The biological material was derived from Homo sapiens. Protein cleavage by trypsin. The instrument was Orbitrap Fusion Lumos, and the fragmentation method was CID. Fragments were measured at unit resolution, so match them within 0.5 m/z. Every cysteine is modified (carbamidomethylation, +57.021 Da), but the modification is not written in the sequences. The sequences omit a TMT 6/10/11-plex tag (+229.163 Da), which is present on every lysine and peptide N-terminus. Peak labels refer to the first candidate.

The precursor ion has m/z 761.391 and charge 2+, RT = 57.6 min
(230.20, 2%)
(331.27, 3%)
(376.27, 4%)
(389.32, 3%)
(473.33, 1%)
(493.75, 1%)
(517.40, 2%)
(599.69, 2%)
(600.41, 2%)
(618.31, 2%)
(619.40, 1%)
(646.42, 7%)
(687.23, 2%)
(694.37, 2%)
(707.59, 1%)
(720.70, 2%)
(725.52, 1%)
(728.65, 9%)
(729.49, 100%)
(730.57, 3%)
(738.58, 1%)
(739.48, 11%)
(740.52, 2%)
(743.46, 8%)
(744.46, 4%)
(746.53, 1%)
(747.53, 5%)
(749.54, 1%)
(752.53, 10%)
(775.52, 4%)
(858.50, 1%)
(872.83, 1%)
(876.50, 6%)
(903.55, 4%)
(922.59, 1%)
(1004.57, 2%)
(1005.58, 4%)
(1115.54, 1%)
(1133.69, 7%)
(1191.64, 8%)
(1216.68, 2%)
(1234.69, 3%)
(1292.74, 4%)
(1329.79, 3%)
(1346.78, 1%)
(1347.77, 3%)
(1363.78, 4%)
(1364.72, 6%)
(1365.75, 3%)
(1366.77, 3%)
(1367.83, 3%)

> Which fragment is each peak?
389.32  y_3
876.50  y_7
1005.58  y_8
1191.64  y_9
331.27  b_1
517.40  b_2
646.42  b_3
775.52  b_4
903.55  b_5
1004.57  b_6
1133.69  b_7
1234.69  b_8
1347.77  b_9
729.49  y_6-H2O
858.50  y_7-H2O
1216.68  b_8-H2O
1329.79  b_9-H2O
752.53  precursor-H2O++
730.57  y_6-H2O 13C

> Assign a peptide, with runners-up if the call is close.
#1 TWEEQTETLR: secure, 99%

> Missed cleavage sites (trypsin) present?
No, none.